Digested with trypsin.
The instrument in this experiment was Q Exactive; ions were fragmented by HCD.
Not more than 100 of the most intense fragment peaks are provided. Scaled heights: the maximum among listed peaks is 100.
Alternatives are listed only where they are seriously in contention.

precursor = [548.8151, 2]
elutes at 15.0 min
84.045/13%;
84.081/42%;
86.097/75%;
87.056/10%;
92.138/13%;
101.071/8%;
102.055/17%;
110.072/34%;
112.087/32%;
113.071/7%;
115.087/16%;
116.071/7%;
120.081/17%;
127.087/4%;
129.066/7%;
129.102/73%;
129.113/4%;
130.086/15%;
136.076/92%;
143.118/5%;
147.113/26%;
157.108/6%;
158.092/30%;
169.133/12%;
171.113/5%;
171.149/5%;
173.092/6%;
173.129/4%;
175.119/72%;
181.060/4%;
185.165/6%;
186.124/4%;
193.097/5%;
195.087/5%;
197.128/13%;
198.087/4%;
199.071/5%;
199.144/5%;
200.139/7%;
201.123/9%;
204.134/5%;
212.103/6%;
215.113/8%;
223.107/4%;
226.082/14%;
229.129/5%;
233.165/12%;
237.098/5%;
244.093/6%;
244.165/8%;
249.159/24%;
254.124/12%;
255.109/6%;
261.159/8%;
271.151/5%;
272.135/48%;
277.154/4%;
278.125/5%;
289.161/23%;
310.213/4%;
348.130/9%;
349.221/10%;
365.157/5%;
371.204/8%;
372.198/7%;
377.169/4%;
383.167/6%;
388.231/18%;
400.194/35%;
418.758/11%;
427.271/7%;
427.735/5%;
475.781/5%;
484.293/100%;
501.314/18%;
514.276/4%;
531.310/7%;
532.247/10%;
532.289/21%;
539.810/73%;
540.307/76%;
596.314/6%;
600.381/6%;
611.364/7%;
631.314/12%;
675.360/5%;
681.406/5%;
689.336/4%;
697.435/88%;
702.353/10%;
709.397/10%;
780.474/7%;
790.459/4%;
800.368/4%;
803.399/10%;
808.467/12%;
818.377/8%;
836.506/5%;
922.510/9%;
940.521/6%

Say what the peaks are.
y1 +R	175.119
y3 +GG	289.161
y4 +V	388.231
y5 +I	501.314
y6 +V	600.381
y7 +P	697.435
y7++	349.221
y8++ +R	427.271
y9++ +N	484.293
b2 +EN	244.093
b3 +R	400.194
b5 +PV	596.314
b6 +I	709.397
b7 +V	808.467
b9 +GG	922.510
y1-H2O	157.108
y1-NH3	158.092
y2-NH3	215.113
y3-H2O	271.151
y3-NH3	272.135
y4-NH3	371.204
y8-NH3	836.506
y8-NH3++	418.758
y9-NH3++	475.781
b2-H2O	226.082
b3-NH3	383.167
b7-H2O	790.459
a1	102.055
a3	372.198
a6	681.406
a7	780.474
precursor-H2O++	539.810
int. PV-CO	169.133
int. PV	197.128
int. PVI	310.213
imm(E-H2O)	84.045
imm(L/I)	86.097
imm(N)	87.056
imm(R-NH3)	112.087
imm(R)	129.113
precursor-H2O++ M+1	540.307

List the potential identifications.
ENRPVIVGGR
Confidence: 99%